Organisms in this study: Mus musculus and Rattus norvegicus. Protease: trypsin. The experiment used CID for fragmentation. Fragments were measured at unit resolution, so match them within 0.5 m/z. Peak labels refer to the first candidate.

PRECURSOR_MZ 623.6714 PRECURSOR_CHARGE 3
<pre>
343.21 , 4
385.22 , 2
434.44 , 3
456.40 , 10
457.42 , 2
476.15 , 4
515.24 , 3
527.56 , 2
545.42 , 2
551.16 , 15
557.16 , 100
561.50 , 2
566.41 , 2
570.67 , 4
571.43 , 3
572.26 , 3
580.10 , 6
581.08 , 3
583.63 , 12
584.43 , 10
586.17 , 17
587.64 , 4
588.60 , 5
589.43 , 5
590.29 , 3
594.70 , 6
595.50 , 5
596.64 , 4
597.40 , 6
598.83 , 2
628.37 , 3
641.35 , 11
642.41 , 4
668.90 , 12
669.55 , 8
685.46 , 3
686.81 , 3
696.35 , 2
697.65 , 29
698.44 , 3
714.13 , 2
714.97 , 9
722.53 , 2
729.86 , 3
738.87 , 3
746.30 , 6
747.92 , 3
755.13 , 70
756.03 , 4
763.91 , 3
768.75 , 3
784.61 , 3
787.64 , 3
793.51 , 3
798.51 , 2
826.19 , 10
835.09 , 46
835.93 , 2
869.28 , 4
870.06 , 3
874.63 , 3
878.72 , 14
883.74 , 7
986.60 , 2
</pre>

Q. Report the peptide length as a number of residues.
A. The peptide is 18 residues long.

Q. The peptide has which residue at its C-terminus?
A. R (arginine).

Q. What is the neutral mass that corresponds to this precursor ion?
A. Applying (m/z − 1.00728) × 3 yields 1867.992 Da.

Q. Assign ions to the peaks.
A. 456.40 = y_4, 641.35 = y_6 +GK, 583.63 = y_11^2, 668.90 = y_13^2 +LG, 697.65 = y_14^2 +G, 755.13 = y_15^2 +D, 835.09 = y_16^2 +C(cam), 557.16 = y_16^3, 878.72 = y_17^2 +S, 586.17 = y_17^3, 476.15 = b_4, 826.19 = y_16-18^2, 551.16 = y_16-18^3, 457.42 = y_4 13C, 642.41 = y_6 13C

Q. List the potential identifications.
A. LSC(cam)DGLGPSDLLGKPLAR (0.99)